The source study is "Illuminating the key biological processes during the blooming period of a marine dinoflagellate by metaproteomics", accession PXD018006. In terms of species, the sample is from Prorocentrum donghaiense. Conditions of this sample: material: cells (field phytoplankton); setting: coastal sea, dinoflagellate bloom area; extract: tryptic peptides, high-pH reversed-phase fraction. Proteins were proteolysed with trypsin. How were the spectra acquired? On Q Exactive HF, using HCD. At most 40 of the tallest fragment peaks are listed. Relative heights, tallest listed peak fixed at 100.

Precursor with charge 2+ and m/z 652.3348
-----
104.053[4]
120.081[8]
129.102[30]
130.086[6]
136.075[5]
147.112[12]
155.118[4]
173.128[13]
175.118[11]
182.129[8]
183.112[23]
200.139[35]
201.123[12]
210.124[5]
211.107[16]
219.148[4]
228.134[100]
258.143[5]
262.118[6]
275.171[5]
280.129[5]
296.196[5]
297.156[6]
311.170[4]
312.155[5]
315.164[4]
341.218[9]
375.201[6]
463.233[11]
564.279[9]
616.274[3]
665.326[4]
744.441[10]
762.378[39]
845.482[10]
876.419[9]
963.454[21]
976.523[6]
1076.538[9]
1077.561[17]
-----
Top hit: unidentified
Measured neutral mass: 1302.655 Da